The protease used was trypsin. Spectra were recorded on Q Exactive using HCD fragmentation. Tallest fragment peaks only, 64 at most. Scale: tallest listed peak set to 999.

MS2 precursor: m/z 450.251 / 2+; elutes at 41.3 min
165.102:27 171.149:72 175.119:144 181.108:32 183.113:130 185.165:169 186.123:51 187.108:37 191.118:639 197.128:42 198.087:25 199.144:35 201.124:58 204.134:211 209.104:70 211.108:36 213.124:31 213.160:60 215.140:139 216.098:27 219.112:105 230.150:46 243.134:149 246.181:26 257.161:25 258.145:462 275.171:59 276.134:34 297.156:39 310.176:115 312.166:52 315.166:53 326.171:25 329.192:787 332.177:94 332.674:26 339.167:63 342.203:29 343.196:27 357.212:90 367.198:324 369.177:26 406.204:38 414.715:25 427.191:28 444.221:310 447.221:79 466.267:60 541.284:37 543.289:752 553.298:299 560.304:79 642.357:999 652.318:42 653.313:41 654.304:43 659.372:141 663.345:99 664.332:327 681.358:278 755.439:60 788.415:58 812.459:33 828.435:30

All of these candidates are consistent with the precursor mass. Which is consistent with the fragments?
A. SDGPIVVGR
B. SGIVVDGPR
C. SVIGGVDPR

The answer is SGIVVDGPR, option B. Matched b and y ions stand at 2 for A, 9 for B and 5 for C.

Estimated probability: 0.99
Peaks accounted for: [(171.149, "internal VV-28"), (175.119, "y1"), (185.165, "internal IV-28"), (199.144, "internal VV"), (213.160, "internal IV"), (230.150, "a3"), (258.145, "b3"), (312.166, "y3-17"), (329.192, "y3"), (357.212, "b4"), (369.177, "internal VDGP"), (427.191, "y4-17"), (444.221, "y4"), (543.289, "y5"), (553.298, "b6-18"), (642.357, "y6"), (755.439, "y7"), (812.459, "y8")]